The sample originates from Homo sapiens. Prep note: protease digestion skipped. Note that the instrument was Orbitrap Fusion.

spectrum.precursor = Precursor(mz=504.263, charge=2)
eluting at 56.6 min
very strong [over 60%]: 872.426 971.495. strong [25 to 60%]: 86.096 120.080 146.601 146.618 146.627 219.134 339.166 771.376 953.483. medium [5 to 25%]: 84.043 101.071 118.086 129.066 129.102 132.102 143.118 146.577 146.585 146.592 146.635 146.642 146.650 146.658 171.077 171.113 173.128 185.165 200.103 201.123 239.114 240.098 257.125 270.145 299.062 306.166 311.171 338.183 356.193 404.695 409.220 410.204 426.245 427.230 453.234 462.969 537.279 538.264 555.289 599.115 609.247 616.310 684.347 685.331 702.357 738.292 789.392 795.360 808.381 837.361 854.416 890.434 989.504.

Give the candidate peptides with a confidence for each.
1) QQVAQFSTV, probability 99%

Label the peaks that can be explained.
118.086 (y1), 219.134 (y2), 306.166 (y3), 453.234 (y4), 257.125 (b2), 356.193 (b3), 427.230 (b4), 555.289 (b5), 702.357 (b6), 789.392 (b7), 890.434 (b8), 201.123 (y2-H2O), 239.114 (b2-H2O), 240.098 (b2-NH3), 338.183 (b3-H2O), 339.166 (b3-NH3), 409.220 (b4-H2O), 410.204 (b4-NH3), 537.279 (b5-H2O), 538.264 (b5-NH3), 684.347 (b6-H2O), 685.331 (b6-NH3), 771.376 (b7-H2O), 872.426 (b8-H2O), 101.071 (a1), 143.118 (int(VA-CO)), 171.113 (int(VA)), 200.103 (int(AQ)), 84.043 (immonium Q-NH3), 120.080 (immonium F)

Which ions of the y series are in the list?
y1, y2, y3 and y4.

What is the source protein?
Gem-associated protein 2 (GEMIN2, O14893), residues 105 to 113.